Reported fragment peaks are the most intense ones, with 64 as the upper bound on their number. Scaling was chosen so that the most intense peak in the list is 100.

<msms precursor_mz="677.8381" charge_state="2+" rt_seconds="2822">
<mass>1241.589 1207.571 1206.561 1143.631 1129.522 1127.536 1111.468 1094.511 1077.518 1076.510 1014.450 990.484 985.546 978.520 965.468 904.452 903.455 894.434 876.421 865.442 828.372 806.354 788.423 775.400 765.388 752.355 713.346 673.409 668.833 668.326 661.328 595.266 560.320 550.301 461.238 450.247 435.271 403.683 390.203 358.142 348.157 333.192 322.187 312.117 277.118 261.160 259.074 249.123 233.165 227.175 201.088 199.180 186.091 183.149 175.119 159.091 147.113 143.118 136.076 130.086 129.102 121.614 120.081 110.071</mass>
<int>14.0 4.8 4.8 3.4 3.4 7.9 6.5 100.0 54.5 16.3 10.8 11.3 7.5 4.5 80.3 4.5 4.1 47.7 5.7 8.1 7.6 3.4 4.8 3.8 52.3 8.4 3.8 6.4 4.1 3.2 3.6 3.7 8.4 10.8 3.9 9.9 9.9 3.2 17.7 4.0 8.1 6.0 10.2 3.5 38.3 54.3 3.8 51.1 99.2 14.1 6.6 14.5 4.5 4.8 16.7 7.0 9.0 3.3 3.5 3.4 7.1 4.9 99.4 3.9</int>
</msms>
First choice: LFEAESQDLFR, probability 0.99
Formula: C61H91N15O20
Cleavages seen: 9 of 10
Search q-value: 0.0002
Residues whose order the peaks leave open: S6-Q7
Labelled peaks:
y1	175.119
y2	322.187
y3	435.271
y4	550.301
y6	765.388
y7	894.434
y8	965.468
y9	1094.511
y10	1241.589
b2	261.160
b3	390.203
b4	461.238
y5-NH3	661.328
y7-H2O	876.421
y9-H2O	1076.510
a2	233.165
precursor-H2O++	668.833
internal EA	201.088
internal FE-CO	249.123
internal FE	277.118
internal FEA	348.157
imm(F)	120.081
Probably co-isolated: LIIWDSYTTNK/2 at m/z 677.36, with y1 147.113, b2 227.175, y6 713.346, y7 828.372, y8 1014.450, y9 1127.536

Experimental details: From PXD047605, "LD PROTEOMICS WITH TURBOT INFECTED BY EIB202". The sample was sourced from Scophthalmus maximus. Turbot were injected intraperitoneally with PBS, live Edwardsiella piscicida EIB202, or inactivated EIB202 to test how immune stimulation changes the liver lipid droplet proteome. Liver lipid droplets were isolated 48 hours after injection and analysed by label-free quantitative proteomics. Peptides were produced with trypsin as the protease. Instrument: Q Exactive HF, HCD.